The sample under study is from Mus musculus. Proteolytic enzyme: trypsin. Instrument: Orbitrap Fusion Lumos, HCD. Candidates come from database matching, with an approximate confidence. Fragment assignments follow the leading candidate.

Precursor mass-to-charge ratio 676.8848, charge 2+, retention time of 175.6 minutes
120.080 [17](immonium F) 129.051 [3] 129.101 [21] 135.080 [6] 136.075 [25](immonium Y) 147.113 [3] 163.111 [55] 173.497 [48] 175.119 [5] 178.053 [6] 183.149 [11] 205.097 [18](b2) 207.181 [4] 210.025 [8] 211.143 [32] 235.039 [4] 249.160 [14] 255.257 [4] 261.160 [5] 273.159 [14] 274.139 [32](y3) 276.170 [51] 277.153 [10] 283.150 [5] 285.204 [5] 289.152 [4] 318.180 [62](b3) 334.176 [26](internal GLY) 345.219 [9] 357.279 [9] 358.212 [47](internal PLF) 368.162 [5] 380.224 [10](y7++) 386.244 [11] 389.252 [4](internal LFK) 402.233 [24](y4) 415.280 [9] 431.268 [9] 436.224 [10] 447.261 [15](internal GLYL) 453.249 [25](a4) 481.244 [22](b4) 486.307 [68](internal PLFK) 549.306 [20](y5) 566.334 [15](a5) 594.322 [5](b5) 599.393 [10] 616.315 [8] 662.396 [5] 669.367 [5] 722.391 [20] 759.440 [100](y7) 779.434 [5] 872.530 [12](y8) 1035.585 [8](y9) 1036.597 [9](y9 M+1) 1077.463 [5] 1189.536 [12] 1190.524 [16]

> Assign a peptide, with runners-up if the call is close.
FGLYLPLFKPSA [0.99]